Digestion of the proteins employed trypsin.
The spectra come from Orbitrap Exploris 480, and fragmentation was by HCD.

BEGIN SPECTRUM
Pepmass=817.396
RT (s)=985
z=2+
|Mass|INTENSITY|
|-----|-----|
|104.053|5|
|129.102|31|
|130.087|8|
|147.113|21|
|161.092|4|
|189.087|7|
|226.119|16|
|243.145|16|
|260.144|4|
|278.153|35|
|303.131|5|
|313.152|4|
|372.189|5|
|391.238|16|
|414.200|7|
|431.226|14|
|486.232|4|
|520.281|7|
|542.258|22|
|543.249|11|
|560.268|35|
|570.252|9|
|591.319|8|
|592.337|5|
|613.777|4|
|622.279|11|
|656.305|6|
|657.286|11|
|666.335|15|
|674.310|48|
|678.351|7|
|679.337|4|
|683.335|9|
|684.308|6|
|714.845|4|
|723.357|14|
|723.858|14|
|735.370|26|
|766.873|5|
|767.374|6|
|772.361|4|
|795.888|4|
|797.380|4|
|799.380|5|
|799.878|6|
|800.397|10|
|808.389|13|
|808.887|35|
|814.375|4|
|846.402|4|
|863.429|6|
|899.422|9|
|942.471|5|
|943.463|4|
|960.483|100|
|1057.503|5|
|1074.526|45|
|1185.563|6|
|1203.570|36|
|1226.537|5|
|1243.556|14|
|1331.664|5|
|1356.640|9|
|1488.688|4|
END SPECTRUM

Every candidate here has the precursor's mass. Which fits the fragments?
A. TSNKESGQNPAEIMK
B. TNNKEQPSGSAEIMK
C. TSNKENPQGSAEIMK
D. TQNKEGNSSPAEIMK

TSNKENPQGSAEIMK, candidate C.

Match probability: 0.99
Fragment matches:
imm M	104.053
y1-H2O	129.102
y1-NH3	130.087
y1	147.113
a2	161.092
b2	189.087
internal PQ	226.119
internal NK	243.145
y2-H2O	260.144
y2	278.153
b3	303.131
internal NKE	372.189
y3	391.238
b4-NH3	414.200
b4	431.226
internal NKEN	486.232
y4	520.281
b5-H2O	542.258
b5	560.268
internal PQGSAE	570.252
y5	591.319
b12++	622.279
b6-H2O	656.305
b6-NH3	657.286
y12++	666.335
b6	674.310
y6	678.351
y13-NH3++	714.845
y13++	723.357
y13++ isotope	723.858
y7	735.370
y14++	766.873
y14++ isotope	767.374
parent-H2O++	808.389
parent-NH3++	808.887
y8-NH3	846.402
y8	863.429
b8	899.422
y9-H2O	942.471
y9-NH3	943.463
y9	960.483
y10-NH3	1057.503
y10	1074.526
y11-H2O	1185.563
y11	1203.570
b12-NH3	1226.537
b12	1243.556
y12	1331.664
b13	1356.640